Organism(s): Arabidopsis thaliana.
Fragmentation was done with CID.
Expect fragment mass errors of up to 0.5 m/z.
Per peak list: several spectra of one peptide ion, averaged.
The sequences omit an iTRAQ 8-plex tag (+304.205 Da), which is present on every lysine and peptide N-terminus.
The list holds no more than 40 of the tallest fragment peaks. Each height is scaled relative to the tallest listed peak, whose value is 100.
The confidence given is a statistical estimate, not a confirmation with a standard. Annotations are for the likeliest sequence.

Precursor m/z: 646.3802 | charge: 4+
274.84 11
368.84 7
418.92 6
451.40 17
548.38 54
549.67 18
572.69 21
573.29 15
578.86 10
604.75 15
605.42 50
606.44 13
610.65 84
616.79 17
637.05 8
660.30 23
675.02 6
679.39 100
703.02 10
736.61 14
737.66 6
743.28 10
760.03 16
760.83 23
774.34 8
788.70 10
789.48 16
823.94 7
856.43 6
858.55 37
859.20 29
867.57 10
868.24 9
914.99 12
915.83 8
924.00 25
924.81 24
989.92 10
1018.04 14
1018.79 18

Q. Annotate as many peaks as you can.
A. 274.84 y2++ | 368.84 y4++ | 418.92 b2++ | 451.40 y1+ | 548.38 y2+ | 605.42 y3+ | 606.44 y3+ M+1 | 703.02 b8++ | 736.61 y4+ | 737.66 y4+ M+1 | 823.94 b10++ | 858.55 b11-H2O++ | 867.57 b11++ | 924.00 b12++ | 989.92 b13++ | 1018.04 b14++

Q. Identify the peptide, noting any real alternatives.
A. {"VKPSSPAELESLMGPK": "99%"}